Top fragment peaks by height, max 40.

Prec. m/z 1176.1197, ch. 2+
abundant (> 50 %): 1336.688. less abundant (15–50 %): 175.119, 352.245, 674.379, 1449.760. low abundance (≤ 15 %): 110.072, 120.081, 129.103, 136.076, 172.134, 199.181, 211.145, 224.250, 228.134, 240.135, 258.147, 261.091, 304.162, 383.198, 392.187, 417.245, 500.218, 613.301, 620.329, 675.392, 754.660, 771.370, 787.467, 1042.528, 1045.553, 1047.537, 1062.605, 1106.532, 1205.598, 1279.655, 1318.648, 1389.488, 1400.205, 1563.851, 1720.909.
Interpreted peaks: immonium Y at 136.076 | y1 at 175.119 | b3-H2O at 240.135 | b3 at 258.147 | internal ME at 261.091 | y2 at 304.162 | y3 at 417.245 | b5-H2O at 500.218 | b6-H2O at 613.301 | y6 at 674.379 | b8-H2O at 771.370 | y7 at 787.467 | y19^2 at 1047.537 | y11 at 1279.655 | y12 at 1336.688 | y13 at 1449.760 | y16 at 1720.909
Shortlist:
- ASVMELGTLLGNTNYLGSIIER (confidence 90%)
PTMs: none | Calculated monoisotopic mass: 2350.2202 Da | Precursor error: +2.0 ppm | Matched intensity: 71% | Cleavages seen: 10 of 21 | Source protein: Dynein heavy chain, putative (Tb03.27F10.490, Q57WX6) | Residues: 1702-1723 | Observed mass: 2350.225 Da | Order not fixed by the main ion series: A1-V3, M4-L6, G7-L9, N12-Y15, G17-I19

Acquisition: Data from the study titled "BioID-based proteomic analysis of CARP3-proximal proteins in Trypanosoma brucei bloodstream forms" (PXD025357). Organism(s): Trypanosoma brucei. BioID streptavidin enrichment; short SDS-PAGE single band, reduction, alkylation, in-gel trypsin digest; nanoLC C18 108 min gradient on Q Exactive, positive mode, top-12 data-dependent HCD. Experimental condition: material: cells; time: bloodstream form. Protease for the digest: trypsin. MS instrument: Q Exactive. Peaks come from MaxQuant's processed lists, in which most multiply charged fragments are given as 1+.